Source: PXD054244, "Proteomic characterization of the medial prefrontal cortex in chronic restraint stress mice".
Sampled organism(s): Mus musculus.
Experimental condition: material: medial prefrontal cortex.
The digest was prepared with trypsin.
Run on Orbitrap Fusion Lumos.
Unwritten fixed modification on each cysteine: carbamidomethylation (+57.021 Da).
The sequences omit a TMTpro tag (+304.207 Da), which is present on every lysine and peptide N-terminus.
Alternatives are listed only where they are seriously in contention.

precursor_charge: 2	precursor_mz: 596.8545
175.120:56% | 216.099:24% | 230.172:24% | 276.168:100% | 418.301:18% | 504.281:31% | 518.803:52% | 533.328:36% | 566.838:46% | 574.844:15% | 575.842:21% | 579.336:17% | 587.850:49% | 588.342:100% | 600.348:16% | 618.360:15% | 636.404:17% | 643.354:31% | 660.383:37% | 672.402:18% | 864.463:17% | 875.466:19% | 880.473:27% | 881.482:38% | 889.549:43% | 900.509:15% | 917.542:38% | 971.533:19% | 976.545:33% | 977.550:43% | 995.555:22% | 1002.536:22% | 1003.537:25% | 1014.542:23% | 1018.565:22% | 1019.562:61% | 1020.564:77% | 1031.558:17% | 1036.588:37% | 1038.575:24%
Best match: IDRVETR (confident, 98%)
PTMs: only the fixed ones
Elemental formula: C44[13C]7H90N14[15N]2O16
Matched intensity: 43%
Cleavages seen: 5 of 6
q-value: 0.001
Protein match: Cytoplasmic dynein 1 heavy chain 1 (Dync1h1, Q9JHU4)
Species: Mus musculus
Measured neutral mass: 1191.694 Da
Ion assignments: y1 = 175.120; y2 = 276.168; b1 = 418.301; y4 = 504.281; b2 = 533.328; p-H2O^2 = 587.850; p-NH3^2 = 588.342; y5-NH3 = 643.354; y5 = 660.383; b3-NH3 = 672.402; a5 = 889.549; b5-NH3 = 900.509; b5 = 917.542